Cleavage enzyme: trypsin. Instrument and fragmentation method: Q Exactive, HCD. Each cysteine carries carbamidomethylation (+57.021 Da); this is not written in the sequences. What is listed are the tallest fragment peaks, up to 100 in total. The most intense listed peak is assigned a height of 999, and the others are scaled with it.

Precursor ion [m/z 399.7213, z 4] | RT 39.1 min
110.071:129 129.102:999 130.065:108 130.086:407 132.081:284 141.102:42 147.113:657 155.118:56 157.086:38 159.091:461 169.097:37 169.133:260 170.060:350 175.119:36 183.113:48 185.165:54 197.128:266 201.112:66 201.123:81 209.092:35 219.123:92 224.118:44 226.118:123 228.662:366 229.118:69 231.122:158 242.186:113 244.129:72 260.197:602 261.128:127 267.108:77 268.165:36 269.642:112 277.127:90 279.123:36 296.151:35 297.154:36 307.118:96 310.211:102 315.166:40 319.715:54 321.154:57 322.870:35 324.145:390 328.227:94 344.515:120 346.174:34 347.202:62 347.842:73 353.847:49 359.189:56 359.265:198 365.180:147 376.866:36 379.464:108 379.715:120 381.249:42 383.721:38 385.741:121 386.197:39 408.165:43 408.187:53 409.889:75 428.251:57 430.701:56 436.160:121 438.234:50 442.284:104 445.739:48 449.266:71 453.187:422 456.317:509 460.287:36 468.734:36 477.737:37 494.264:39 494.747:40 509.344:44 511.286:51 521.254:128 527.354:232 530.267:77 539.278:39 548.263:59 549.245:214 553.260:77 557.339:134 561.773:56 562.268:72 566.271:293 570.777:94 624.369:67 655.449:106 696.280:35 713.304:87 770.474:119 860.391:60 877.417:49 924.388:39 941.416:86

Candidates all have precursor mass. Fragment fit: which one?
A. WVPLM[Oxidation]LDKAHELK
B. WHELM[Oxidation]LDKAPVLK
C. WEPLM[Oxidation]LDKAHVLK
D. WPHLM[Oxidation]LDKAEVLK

Answer: B
Counting the matched b and y ions gives 2 for A, 17 for B, 3 for C and 4 for D.

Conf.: very high
Ion assignments: 147.113 = y1, 260.197 = y2, 359.265 = y3, 456.317 = y4, 228.662 = y4++, 527.354 = y5, 655.449 = y6, 328.227 = y6++, 770.474 = y7, 385.741 = y7++, 442.284 = y8++, 324.145 = b2, 453.187 = b3, 566.271 = b4, 713.304 = b5, 941.416 = b7, 570.777 = b9++, 129.102 = y1-H2O, 130.086 = y1-NH3, 242.186 = y2-H2O, 319.715 = y6-NH3++, 548.263 = b4-H2O, 877.417 = b7-CH4SO, 561.773 = b9-H2O++, 562.268 = b9-NH3++, 296.151 = a2, 383.721 = parent-CH4SO++++, 141.102 = int(AP-CO), 169.097 = int(AP), 169.133 = int(PV-CO), 197.128 = int(PV), 201.123 = int(LD-CO), 229.118 = int(LD), 244.129 = int(DK), 261.128 = int(LM[Oxidation]), 267.108 = int(HE), 268.165 = int(APV), 310.211 = int(PVL), 315.166 = int(DKA), 381.249 = int(APVL), 428.251 = int(LDKA), 110.071 = immonium H, 159.091 = immonium W